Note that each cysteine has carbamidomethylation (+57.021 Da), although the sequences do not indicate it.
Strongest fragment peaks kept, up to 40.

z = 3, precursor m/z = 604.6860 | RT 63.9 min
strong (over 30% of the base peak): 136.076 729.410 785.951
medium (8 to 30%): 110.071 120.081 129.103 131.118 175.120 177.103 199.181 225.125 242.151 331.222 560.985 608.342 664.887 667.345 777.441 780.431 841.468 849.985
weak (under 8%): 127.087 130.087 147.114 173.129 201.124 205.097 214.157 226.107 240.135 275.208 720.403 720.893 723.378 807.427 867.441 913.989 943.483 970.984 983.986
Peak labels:
175.120 → y1 +R
331.222 → y2 +R
608.342 → y10++
664.887 → y11++ +L
729.410 → y12++ +E
785.951 → y13++ +L
849.985 → y14++ +Q
242.151 → b2 +IQ
720.403 → y12-H2O++
720.893 → y12-NH3++
777.441 → y13-NH3++
841.468 → y14-NH3++
225.125 → b2-NH3
214.157 → a2
Peptide candidates:
#1 IQLELTQVKAEIDRR (confidence 99%)
Elemental formula: C78H138N24O25
Calculated monoisotopic mass: 1811.0265 Da
Precursor error: +5.3 ppm
Matched intensity: 52%
Bonds covered: 7 of 14
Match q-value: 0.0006
Precursor neutral mass: 1811.036 Da
Order not fixed by the main ion series: T6-D13

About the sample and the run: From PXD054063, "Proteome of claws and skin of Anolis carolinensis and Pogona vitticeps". Species in the dataset: Anolis carolinensis and Pogona vitticeps. The sample: material: back skin. Digestion was done with trypsin. Instrument: Orbitrap Exploris 480 (fragmentation by HCD).